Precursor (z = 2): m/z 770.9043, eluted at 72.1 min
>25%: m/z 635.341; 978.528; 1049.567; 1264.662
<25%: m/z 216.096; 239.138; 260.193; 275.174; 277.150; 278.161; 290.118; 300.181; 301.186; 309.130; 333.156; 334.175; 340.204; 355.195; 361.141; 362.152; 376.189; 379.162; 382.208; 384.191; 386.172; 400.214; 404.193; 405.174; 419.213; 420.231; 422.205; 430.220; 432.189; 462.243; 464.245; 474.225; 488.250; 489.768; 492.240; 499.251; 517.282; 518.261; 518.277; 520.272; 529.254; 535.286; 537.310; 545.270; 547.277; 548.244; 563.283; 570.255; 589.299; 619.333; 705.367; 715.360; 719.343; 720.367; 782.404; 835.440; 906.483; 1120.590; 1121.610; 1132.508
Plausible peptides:
  LYGSAAPVFPYDLK: 0.99
Chemical formula: C75H109N15O20
Precursor error: -2.1 ppm
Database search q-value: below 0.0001
Neutral mass: 1539.794 Da
Matched peaks: y8 = 978.528 | y5 = 635.341 | y12 = 1264.662 | y9 = 1049.567 | y8++ = 489.768 | b5 = 492.240 | y6 = 782.404 | b6-H2O = 545.270 | b6 = 563.283 | a6 = 535.286 | b3 = 334.175 | internal GSA = 216.096 | y10 = 1120.590 | internal PVFPYD = 719.343 | b2 = 277.150 | b9 = 906.483 | y13-H2O++ = 705.367 | b5-H2O = 474.225 | internal YGSA = 379.162 | y2 = 260.193 | y4-H2O = 520.272

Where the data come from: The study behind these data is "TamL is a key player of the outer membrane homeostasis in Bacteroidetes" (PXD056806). The analysed material came from Flavobacterium johnsoniae. Experimental condition: medium: CYE medium. The proteins were cleaved with trypsin. Data acquired on timsTOF Pro.